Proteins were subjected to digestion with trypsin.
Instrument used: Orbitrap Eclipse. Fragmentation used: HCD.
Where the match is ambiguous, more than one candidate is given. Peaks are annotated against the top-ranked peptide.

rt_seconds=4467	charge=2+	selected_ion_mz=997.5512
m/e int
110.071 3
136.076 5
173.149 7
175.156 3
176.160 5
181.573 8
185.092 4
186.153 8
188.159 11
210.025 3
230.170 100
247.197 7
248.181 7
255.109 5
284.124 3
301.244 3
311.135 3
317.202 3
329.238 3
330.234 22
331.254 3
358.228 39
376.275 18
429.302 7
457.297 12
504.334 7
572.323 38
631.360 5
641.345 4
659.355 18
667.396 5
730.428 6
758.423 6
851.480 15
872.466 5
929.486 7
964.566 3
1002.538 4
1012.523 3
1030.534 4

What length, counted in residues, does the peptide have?
Number of residues: 14.

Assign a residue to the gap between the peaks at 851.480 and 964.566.
Taking the difference yields 113.086, in agreement with leucine or isoleucine (L/I), residue mass 113.084.

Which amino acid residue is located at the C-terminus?
Lysine, K.

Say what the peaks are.
136.08 = imm. Y, 185.09 = int PS, 230.17 = intact tag, 330.23 = a1, 358.23 = b1, 376.28 = y1, 429.30 = a2, 457.30 = b2, 504.33 = y2, 572.32 = b3, 631.36 = a4, 641.35 = b4-H2O, 659.36 = b4, 667.40 = y3, 730.43 = a5, 758.42 = b5, 851.48 = y5, 872.47 = b6, 929.49 = b7, 964.57 = y6, 1002.54 = a8, 1012.52 = b8-H2O, 1030.53 = b8

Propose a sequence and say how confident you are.
[+229.1629]-QVDSVNGTLPSYQK[+229.1629] (confident)

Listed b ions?
b1, b2, b3, b4, b5, b6, b7 and b8.